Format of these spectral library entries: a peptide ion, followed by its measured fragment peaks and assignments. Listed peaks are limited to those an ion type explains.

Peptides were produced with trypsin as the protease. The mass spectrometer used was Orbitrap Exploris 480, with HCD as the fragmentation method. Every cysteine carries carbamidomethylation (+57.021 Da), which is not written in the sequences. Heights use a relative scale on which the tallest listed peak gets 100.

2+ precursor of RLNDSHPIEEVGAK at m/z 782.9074
1418.697=12 b13
1347.664=17 b12
1290.644=37 b11
1262.642=13 a11
1191.572=43 b10
1163.573=9 y11-H2O
1066.549=63 y10
1062.529=33 b9
933.490=25 b8
905.495=8 a8
842.459=74 y8
774.398=62 parent-NH3++
773.905=32 parent-H2O++
723.352=100 b6
709.854=47 b13++
674.335=64 b12++
645.825=33 b11++
632.321=29 y6
596.290=68 b10++
586.291=9 b5
582.292=10 y11-H2O++
531.770=19 b9++
503.282=26 y5
499.261=98 b4
469.228=8 int PIEE
467.246=9 b8++
374.238=48 y4
275.171=71 y3
218.149=18 y2
147.113=24 y1
130.086=7 y1-NH3
129.102=15 y1-H2O
Estimated confidence: 99%

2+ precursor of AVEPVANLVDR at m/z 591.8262
1012.537=21 y9
883.500=100 y8
786.452=13 y7
687.377=40 y6
616.342=17 y5
502.302=10 y4
442.253=36 y8++
300.154=10 b3
229.117=10 int VE
201.124=10 int VE-CO
197.128=17 int PV
175.119=27 y1
171.113=70 b2
169.134=16 int PV-CO
143.118=74 a2
102.055=17 imm E
Estimated confidence: 99%